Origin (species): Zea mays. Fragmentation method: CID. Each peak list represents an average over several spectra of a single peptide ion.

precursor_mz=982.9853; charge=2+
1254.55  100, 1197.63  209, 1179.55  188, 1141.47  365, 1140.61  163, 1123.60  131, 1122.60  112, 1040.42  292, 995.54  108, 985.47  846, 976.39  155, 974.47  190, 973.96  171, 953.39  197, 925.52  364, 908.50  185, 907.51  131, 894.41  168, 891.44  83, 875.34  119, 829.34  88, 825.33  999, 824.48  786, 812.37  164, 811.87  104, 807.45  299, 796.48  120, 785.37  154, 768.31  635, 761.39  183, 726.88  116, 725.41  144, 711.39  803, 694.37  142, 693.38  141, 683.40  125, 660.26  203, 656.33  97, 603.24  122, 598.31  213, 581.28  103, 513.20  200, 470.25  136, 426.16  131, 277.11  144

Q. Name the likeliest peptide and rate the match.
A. VIVDGNLITSQGPGTSMEF
Chance of being right: 99%

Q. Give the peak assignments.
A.
* 277.11 = y2-H2O
* 426.16 = y3
* 513.20 = y4
* 581.28 = b6-NH3
* 598.31 = b6
* 603.24 = internal PGTSME
* 683.40 = a7
* 693.38 = b7-H2O
* 694.37 = b7-NH3
* 711.39 = b7
* 768.31 = y7
* 796.48 = a8
* 807.45 = b8-NH3
* 824.48 = b8
* 825.33 = y8
* 907.51 = b9-H2O
* 908.50 = b9-NH3
* 925.52 = b9
* 953.39 = y9
* 1040.42 = y10
* 1122.60 = b11-H2O
* 1123.60 = b11-H2O isotope
* 1140.61 = b11
* 1141.47 = y11
* 1197.63 = b12
* 1254.55 = y12

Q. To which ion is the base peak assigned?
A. m/z: 825.33 | Ion: y8 | Description: the last 8 residues (GPGTSMEF), charge 1+